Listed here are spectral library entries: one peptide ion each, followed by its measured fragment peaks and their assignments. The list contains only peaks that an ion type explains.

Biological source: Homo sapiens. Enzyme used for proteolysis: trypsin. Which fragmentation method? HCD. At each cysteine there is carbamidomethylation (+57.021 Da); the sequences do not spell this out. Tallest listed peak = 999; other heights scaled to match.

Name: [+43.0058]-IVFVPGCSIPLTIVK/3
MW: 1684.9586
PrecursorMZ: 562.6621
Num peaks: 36
120.081 461 immonium F
129.102 775 a1
130.087 76 y1-NH3
133.043 66 immonium C(cam)
147.113 157 y1
155.082 73 int. PG
157.097 674 b1
169.133 46 int. VP-CO
183.149 69 int. IP-CO
185.165 58 int. IV-CO
197.129 61 int. VP
211.144 72 int. IP
213.160 62 int. IV
215.140 76 int. LT
219.149 155 int. VF-CO
246.181 83 y2
247.144 144 int. VF
256.166 489 b2
294.181 106 int. PLT-H2O
312.192 152 int. PLT
315.112 165 int. PGC
335.729 177 y6++
402.145 110 int. PGCS
403.234 283 b3
425.276 139 int. IPLT
460.312 109 y4
502.304 105 b4
515.229 66 int. PGCSI
524.347 75 int. PLTIV
573.400 54 y5
592.839 256 y11++
670.450 999 y6
783.538 49 y7
870.564 92 y8
1087.618 75 y10
1184.674 89 y11
Certainty: high, 99%

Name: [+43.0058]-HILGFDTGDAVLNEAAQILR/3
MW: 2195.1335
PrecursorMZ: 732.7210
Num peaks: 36
101.071 106 immonium Q
102.055 112 immonium E
110.072 221 immonium H
115.087 370 int. AA-CO
120.081 413 immonium F
143.082 338 int. AA
143.118 185 int. LG-CO
153.077 125 a1
171.113 142 int. LG
175.119 447 y1
181.073 290 b1
228.134 240 int. LN
244.093 237 int. NE
274.103 131 int. DTG
288.203 232 y2
294.156 385 b2
315.130 106 int. NEA
357.176 104 int. LNE
401.287 184 y3
407.240 218 b3
464.264 176 b4
529.347 275 y4
535.749 132 b10++
600.384 567 y5
611.331 189 b5
671.420 759 y6
726.357 222 b6
800.465 419 y7
897.483 216 y8-NH3
898.445 212 b17++
914.507 999 y8
999.453 386 b9
1010.568 220 y9-NH3
1027.600 674 y9
1070.491 581 b10
1169.569 276 b11
Certainty: high, 99%